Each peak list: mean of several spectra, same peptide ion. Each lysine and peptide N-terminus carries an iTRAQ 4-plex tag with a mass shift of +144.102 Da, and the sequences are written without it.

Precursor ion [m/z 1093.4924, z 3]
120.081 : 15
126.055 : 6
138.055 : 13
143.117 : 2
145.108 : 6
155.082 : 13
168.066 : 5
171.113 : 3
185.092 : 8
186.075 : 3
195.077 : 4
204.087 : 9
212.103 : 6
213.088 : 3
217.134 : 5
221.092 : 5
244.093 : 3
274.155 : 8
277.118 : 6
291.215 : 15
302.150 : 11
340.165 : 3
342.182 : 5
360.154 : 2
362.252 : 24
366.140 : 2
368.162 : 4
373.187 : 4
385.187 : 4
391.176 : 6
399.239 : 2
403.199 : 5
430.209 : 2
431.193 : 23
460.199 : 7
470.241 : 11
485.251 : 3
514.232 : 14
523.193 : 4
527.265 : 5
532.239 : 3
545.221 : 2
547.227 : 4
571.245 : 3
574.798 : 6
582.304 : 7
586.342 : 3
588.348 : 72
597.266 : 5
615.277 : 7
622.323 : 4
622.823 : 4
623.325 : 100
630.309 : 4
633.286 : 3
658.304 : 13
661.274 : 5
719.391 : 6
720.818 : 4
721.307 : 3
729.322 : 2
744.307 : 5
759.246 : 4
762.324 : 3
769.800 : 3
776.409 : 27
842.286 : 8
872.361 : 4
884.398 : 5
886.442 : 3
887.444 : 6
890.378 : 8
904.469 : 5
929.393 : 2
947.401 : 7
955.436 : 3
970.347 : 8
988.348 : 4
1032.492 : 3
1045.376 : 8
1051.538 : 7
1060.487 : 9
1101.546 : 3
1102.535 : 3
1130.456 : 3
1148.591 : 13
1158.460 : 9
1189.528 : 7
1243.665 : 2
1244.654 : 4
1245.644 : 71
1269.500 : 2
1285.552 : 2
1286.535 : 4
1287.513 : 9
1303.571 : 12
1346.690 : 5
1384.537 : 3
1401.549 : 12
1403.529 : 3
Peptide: MDS[+79.9663]SNTQGIENPGFETTPPFQGMPEAK
How sure: 75%
Alternatives: MDSS[+79.9663]NTQGIENPGFETTPPFQGMPEAK 25%
The doubt is over which residue is modified.
What each peak is for the first candidate: 291.22 -> y1 | 362.25 -> y2 | 588.35 -> y4 | 719.39 -> y5 | 776.41 -> y6 | 904.47 -> y7 | 1051.54 -> y8 | 1148.59 -> y9 | 574.80 -> y9++ | 1245.64 -> y10 | 623.33 -> y10++ | 1346.69 -> y11 | 391.18 -> b2 | 759.25 -> b5 | 988.35 -> b7 | 1045.38 -> b8 | 1158.46 -> b9 | 1287.51 -> b10 | 1401.55 -> b11 | 887.44 -> y7-NH3 | 460.20 -> b3-H3PO4 | 547.23 -> b4-H3PO4 | 661.27 -> b5-H3PO4 | 762.32 -> b6-H3PO4 | 842.29 -> b6-H2O | 890.38 -> b7-H3PO4 | 970.35 -> b7-H2O | 947.40 -> b8-H3PO4 | 1060.49 -> b9-H3PO4 | 1189.53 -> b10-H3PO4 | 1269.50 -> b10-H2O | 1303.57 -> b11-H3PO4 | 1130.46 -> a9 | 143.12 -> internal GI-CO | 155.08 -> internal PG | 171.11 -> internal GI | 212.10 -> internal NP | 244.09 -> internal EN | 277.12 -> internal FE | 302.15 -> internal PGF | 342.18 -> internal PPF | 373.19 -> internal PFQ | 430.21 -> internal PFQG | 431.19 -> internal SNTQ | 470.24 -> internal PPFQ | 527.27 -> internal PPFQG | 532.24 -> internal PGFET | 633.29 -> internal PGFETT | 658.30 -> internal PPFQGM | 120.08 -> immonium F | 145.11 -> tag ion

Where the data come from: The biological source of the sample is Mus musculus. Acquired with HCD fragmentation.